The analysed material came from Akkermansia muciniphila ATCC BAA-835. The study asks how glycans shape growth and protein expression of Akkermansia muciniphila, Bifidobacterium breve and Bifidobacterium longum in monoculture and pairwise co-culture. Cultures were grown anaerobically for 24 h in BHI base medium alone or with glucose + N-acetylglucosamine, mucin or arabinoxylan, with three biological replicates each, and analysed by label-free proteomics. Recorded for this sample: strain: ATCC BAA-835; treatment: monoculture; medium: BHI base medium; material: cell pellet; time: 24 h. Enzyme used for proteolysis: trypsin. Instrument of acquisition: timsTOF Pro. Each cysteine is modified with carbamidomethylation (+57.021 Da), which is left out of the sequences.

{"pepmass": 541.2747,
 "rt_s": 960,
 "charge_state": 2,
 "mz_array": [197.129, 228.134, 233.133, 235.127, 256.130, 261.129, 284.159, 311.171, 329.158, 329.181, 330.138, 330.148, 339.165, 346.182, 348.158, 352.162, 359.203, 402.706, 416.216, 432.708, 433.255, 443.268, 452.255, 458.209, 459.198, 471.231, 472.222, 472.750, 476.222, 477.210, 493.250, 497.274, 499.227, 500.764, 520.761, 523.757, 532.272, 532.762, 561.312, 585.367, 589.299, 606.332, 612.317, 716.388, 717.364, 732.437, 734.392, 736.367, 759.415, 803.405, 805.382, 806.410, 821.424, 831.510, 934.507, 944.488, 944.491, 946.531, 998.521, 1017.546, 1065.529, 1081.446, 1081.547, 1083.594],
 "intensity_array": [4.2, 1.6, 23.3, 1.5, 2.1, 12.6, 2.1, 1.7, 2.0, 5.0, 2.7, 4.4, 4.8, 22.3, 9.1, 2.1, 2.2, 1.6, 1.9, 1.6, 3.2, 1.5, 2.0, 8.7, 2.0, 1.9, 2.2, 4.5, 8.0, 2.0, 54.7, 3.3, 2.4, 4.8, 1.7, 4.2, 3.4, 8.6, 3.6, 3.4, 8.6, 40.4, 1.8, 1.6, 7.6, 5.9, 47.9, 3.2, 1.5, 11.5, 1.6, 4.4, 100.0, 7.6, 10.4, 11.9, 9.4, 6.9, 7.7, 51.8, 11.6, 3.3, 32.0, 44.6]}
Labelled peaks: b_2-CH4SO+ at 197.13; a_2+ at 233.13; b_2+ at 261.13; b_3-CH4SO+ at 284.16; int(LSQ-H2O) at 311.17; y_3-NH3+ at 329.16; int(LSQ) at 329.18; b_3-H2O+ at 330.15; y_3+ at 346.18; b_3+ at 348.16; y_7-NH3++ at 402.71; b_4-H2O+ at 458.21; y_4+ at 493.25; parent-H2O++ at 532.27; parent-NH3++ at 532.76; b_5+ at 589.30; y_5+ at 606.33; y_6-NH3+ at 717.36; y_6+ at 734.39; b_6+ at 736.37; y_7+ at 821.42; y_8+ at 934.51; parent+ at 1081.55
First choice: M(+15.99)LSQLFGNR (confidence 99%)
Modifications: oxidation on M1 | Elemental formula: C46H76N14O14S | Calculated mass: 1080.5386 Da | Bonds covered: 6 of 8 | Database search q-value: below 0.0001 | Source protein: Pyruvate flavodoxin/ferredoxin oxidoreductase domain protein (Amuc_0799, B2UQ98) | Species: Akkermansia muciniphila | Residues whose order the peaks leave open: G7-R9